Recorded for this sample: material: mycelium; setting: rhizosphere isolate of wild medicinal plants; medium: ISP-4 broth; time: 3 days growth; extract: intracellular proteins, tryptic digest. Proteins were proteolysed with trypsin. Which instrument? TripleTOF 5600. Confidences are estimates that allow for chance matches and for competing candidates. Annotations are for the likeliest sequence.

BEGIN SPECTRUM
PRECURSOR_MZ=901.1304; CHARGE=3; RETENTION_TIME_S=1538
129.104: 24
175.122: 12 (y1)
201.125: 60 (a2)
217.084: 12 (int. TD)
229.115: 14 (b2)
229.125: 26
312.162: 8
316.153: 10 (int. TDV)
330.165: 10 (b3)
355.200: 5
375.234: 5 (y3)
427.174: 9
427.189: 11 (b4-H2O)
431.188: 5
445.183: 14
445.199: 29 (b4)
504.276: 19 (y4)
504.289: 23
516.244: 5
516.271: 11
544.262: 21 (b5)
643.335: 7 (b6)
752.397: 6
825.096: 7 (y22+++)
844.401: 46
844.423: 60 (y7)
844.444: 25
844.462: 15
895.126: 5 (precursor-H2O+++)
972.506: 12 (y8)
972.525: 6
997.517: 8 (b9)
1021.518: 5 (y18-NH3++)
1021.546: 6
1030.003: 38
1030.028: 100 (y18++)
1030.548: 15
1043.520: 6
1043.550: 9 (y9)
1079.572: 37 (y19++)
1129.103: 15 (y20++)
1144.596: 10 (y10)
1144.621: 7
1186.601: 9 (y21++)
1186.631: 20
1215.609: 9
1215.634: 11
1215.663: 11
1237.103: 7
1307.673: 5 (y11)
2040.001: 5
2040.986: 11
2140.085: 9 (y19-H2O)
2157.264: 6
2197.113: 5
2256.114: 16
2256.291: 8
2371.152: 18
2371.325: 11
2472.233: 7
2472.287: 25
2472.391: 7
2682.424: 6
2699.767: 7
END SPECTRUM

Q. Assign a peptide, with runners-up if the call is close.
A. DLTDVVPTRPATQYTAKPQDESIR
Match confidence: almost certain, 99%
Other candidates: none close